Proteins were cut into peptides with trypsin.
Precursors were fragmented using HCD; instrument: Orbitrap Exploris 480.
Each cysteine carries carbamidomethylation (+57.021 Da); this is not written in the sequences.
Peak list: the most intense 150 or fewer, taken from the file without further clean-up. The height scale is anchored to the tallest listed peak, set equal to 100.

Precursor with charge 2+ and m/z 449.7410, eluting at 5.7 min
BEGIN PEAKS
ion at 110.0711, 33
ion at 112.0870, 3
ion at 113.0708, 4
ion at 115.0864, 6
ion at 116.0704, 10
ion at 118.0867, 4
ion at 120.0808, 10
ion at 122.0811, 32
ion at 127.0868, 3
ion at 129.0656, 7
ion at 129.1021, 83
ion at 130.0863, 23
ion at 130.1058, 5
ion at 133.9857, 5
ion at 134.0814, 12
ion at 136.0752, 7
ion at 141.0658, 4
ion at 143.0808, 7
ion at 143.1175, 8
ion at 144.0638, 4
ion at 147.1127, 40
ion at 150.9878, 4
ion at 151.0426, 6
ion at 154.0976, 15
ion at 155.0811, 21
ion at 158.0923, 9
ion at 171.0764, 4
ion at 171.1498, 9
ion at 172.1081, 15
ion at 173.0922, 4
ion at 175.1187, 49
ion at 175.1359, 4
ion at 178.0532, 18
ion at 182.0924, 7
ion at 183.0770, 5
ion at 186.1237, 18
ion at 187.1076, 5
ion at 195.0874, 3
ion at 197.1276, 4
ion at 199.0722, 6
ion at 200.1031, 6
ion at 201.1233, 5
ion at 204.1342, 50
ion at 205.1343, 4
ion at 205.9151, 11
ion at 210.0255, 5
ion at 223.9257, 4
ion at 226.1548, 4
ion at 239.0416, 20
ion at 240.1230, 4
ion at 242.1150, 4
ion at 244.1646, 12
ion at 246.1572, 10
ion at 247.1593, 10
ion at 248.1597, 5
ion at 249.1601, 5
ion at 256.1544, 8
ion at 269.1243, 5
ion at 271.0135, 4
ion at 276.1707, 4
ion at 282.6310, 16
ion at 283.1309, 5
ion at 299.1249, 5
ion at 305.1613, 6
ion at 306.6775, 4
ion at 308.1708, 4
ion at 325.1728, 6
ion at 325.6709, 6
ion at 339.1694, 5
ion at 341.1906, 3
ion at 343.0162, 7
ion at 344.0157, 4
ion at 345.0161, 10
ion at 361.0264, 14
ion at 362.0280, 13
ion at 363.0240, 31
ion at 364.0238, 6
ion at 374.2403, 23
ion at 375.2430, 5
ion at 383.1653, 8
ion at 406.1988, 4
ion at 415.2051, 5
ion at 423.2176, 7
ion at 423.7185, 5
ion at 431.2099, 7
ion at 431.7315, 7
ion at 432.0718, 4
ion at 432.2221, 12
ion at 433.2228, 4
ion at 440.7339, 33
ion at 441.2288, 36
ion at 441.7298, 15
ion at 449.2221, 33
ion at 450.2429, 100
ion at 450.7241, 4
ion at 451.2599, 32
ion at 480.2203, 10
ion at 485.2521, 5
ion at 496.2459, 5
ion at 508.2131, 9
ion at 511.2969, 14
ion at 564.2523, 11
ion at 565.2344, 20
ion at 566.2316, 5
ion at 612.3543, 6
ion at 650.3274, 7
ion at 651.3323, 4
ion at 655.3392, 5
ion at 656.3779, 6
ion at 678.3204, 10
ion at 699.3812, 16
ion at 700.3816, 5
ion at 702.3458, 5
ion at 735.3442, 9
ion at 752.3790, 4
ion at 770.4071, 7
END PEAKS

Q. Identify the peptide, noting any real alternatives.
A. QASTHGIGK
Confidence in the match: 0.99

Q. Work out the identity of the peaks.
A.
  110.0711 imm. H
  129.1021 y1-H2O
  130.0863 y1-NH3
  130.1058 y1-H2O M+1
  147.1127 y1
  172.1081 a2
  182.0924 b2-H2O
  183.0770 b2-NH3
  186.1237 y2-H2O
  187.1076 y2-NH3
  200.1031 b2
  204.1342 y2
  256.1544 y5(2+)
  269.1243 b3-H2O
  282.6310 b6-H2O(2+)
  283.1309 b6-H2O(2+) M+1
  306.6775 y6(2+)
  308.1708 internal HGI
  339.1694 b7-H2O(2+)
  341.1906 y7-H2O(2+)
  374.2403 y4
  375.2430 y4 M+1
  383.1653 internal STHG
  440.7339 prec-H2O(2+)
  441.2288 prec-NH3(2+)
  441.7298 prec-NH3(2+) M+1
  508.2131 b5-NH3
  511.2969 y5
  564.2523 b6-H2O
  565.2344 b6-NH3
  612.3543 y6
  678.3204 b7-NH3
  699.3812 y7
  700.3816 y7 M+1
  735.3442 b8-NH3
  752.3790 b8
  770.4071 y8

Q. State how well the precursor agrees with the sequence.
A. Since the calculated m/z is 449.7407, the error works out to +0.7 ppm.

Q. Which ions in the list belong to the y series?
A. y1, y2, y4, y5, y6, y7 and y8.